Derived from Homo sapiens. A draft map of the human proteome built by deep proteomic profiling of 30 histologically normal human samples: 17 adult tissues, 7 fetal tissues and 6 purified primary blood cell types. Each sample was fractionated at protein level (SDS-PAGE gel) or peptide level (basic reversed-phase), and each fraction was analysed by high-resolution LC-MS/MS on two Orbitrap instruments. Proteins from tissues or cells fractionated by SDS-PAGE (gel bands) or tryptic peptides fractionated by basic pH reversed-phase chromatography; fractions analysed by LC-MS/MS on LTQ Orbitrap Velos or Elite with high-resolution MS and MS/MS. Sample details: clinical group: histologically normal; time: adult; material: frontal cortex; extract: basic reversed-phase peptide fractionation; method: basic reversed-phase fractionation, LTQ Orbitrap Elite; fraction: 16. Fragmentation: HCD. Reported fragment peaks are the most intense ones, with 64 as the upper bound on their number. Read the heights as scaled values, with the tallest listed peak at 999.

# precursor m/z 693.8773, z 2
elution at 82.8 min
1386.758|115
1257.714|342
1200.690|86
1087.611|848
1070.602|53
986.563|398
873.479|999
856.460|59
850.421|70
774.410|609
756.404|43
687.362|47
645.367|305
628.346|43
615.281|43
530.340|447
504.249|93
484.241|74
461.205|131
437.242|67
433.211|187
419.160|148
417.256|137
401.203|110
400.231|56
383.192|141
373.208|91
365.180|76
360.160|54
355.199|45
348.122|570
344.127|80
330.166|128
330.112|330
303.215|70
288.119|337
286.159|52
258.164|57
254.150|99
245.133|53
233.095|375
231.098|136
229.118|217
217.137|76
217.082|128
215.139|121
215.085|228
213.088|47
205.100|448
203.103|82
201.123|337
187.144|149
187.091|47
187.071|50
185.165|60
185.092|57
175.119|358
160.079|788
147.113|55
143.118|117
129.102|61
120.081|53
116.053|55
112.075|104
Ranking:
1. EGITIVEDINKR, probable
Modified residues: none
Molecular formula: C59H103N17O21
Mass error: -8.2 ppm
Explained intensity: 52%
Cleavages seen: 11 of 11
Residues whose order the peaks leave open: none
Assignments: 175.119 is y1, 187.071 is b2, 187.144 is int. IT-CO, 201.123 is int. VE-CO, 215.139 is int. IT, 229.118 is int. VE, 303.215 is y2, 373.208 is a4, 383.192 is b4-H2O, 400.231 is y3-NH3, 401.203 is b4, 417.256 is y3, 437.242 is y7^2, 530.340 is y4, 628.346 is y5-NH3, 645.367 is y5, 756.404 is y6-H2O, 774.410 is y6, 856.460 is y7-NH3, 873.479 is y7, 986.563 is y8, 1087.611 is y9, 1200.690 is y10, 1257.714 is y11, 1386.758 is prec